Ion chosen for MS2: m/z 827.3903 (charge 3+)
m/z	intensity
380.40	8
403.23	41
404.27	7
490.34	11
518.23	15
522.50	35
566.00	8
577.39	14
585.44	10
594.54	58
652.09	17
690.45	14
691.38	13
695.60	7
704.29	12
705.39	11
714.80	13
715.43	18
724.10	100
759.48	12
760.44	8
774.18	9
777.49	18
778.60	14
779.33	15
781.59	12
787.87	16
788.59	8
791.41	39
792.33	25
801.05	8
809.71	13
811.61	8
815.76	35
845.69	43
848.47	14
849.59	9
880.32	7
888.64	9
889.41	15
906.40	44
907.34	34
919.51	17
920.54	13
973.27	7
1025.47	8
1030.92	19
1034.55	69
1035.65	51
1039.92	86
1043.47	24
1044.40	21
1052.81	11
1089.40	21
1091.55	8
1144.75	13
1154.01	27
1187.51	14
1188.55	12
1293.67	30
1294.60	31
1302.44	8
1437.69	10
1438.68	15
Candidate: (tmt)-FLSLSAADGSDGSHDSWDVER
Match confidence: 99%
Other contenders: none
Mods: a TMT 6/10/11-plex tag on the N-terminus
Precursor error: +1.5 ppm
Bond coverage: 20 of 20
Organism: Homo sapiens
Residues whose order the peaks leave open: none
Fragment assignments:
380.40	8	unknown
403.23	41	y3
404.27	7	y3 iso1
490.34	11	b2
518.23	15	y4
522.50	35	y8++
566.00	8	y9++
577.39	14	b3
585.44	10	y10-H2O++
594.54	58	y10++
652.09	17	y11++
690.45	14	b4
691.38	13	unknown
695.60	7	y12++
704.29	12	y5
705.39	11	unknown
714.80	13	y13-H2O++
715.43	18	unknown
724.10	100	y13++
759.48	12	b5-H2O
760.44	8	b5-H2O iso1
774.18	9	unknown
777.49	18	b5
778.60	14	unknown
779.33	15	unknown
781.59	12	y14++
787.87	16	b14++
788.59	8	unknown
791.41	39	y6
792.33	25	y6 iso1
801.05	8	unknown
809.71	13	unknown
811.61	8	unknown
815.76	35	unknown
845.69	43	b15++
848.47	14	b6
849.59	9	b6 iso1
880.32	7	unknown
888.64	9	unknown
889.41	15	y7-NH3 or b16++
906.40	44	y7
907.34	34	unknown
919.51	17	b7
920.54	13	b7 iso1
973.27	7	unknown
1025.47	8	y8-H2O
1030.92	19	unknown
1034.55	69	b8
1035.65	51	b8 iso1
1039.92	86	b18++
1043.47	24	y8
1044.40	21	unknown
1052.81	11	y20++
1089.40	21	b19++
1091.55	8	b9
1144.75	13	b20-H2O++
1154.01	27	b20++
1187.51	14	y10
1188.55	12	y10 iso1
1293.67	30	b11
1294.60	31	unknown
1302.44	8	y11
1437.69	10	b13
1438.68	15	unknown

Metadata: Source species: Homo sapiens. Proteolytic enzyme: trypsin. Spectra were recorded on Orbitrap Fusion Lumos using CID fragmentation. Expect fragment mass errors of up to 0.5 m/z.